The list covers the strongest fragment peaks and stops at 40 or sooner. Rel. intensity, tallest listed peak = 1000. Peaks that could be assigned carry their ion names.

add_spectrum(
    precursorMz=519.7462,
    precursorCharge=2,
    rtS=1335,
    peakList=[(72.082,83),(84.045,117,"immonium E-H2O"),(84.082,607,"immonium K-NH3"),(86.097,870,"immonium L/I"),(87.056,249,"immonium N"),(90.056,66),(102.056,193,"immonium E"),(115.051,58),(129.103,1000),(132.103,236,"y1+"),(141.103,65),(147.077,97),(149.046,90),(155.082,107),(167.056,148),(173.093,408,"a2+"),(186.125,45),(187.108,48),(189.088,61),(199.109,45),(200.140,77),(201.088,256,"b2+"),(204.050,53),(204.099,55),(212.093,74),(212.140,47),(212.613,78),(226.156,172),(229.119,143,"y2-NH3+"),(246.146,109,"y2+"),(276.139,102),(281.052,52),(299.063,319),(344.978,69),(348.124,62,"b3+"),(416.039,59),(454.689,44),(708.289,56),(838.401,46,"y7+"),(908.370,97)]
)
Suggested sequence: AEM(ox)KSTENL (99%)
Molecular formula: C41H71N11O18S; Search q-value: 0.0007; Source protein: 5'-3' DNA helicase ZGRF1 (ZGRF1, Q86YA3); Species: Homo sapiens

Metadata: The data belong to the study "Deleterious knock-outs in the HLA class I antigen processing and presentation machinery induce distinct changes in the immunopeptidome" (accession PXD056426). The sample was sourced from Homo sapiens. Sample conditions: strain: HAP1; material: cultured cells; extract: HLA class I immunopeptides (W6/32 immunoprecipitation). The peptides were measured without protease digestion. Tandem mass spectra were obtained on Q Exactive HF by means of HCD fragmentation.